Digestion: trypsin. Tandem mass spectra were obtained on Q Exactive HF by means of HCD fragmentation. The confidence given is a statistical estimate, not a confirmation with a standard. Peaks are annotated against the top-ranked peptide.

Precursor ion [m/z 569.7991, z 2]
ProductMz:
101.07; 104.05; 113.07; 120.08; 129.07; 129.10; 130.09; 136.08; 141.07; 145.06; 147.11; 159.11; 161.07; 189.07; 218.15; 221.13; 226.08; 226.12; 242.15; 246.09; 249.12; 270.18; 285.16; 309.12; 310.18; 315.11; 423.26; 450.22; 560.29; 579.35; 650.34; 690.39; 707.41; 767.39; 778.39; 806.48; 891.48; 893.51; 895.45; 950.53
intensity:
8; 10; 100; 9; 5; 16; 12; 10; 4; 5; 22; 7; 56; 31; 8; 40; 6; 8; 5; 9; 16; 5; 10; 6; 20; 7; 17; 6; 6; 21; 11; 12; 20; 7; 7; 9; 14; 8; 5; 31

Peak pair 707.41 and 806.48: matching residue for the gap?
The observed gap, 99.07, agrees with the residue mass of valine (V), 99.07.

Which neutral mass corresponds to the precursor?
That works out to 1137.584 Da: (m/z − 1.00728) × 2.

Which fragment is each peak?
Imm-Q 101.07
Imm-M 104.05
y1-H2O 129.10
y1-NH3 130.09
Imm-Y 136.08
internal GS 145.06
y1 147.11
a2 161.07
b2 189.07
b3 246.09
internal GVL 270.18
internal VQG 285.16
y2 310.18
b4-H2O 315.11
y3 423.26
y5 579.35
y6-NH3 690.39
y6 707.41
y7 806.48
y8 893.51
y9 950.53

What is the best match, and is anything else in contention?
GMGSVQGVLYK - 99%
Likely interfering peptide: TFLQTVSSEK, 2+, precursor 570.30. Ions: b2 249.12, y4 450.22, y6 650.34, y7 778.39, y8 891.48